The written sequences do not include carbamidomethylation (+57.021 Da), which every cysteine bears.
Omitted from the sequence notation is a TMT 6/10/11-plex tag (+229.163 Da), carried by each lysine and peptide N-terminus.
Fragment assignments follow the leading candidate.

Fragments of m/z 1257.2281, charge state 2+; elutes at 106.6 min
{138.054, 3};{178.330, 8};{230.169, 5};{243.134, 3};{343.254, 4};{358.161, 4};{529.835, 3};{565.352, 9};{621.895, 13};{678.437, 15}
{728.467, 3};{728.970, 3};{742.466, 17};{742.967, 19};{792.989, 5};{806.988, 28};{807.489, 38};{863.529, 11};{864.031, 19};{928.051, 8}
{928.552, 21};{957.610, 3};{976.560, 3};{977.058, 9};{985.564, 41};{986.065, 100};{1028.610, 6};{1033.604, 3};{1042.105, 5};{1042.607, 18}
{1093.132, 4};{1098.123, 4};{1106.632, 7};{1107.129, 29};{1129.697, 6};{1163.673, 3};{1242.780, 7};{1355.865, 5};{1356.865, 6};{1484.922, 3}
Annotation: [(343.254, "b1"), (957.610, "b4"), (1129.697, "b6"), (1242.780, "b7"), (1355.865, "b8"), (742.466, "b9^2+"), (806.988, "b10^2+"), (863.529, "b11^2+"), (928.051, "b12^2+"), (985.564, "b13^2+"), (1042.105, "b14^2+"), (1106.632, "b15^2+"), (976.560, "b13-H2O^2+"), (977.058, "b13-NH3^2+"), (1098.123, "b15-NH3^2+"), (358.161, "LED internal"), (230.169, "intact tag"), (742.967, "b9^2+ 13C"), (807.489, "b10^2+ 13C"), (864.031, "b11^2+ 13C"), (1356.865, "b8 13C")]
ID: IQKETALLQELEDLELGI, confident
Modifications: only the fixed ones
Bonds covered: 12 of 17
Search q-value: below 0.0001
Protein match: Eukaryotic translation initiation factor 2A (EIF2A, Q9BY44)
Protein positions: 568-585
Taxon: Homo sapiens
Measured neutral mass: 2512.442 Da
Residues the ladder does not order: Q2-E4, T5-A6, L16-I18

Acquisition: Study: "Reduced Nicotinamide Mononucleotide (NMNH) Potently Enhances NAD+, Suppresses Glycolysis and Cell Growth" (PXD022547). The sample under study is from Homo sapiens. Sample conditions: material: cultured cells. The protein sample was treated with trypsin for digestion. Mass spectrometer: Orbitrap Fusion Lumos. Fragmentation method: HCD.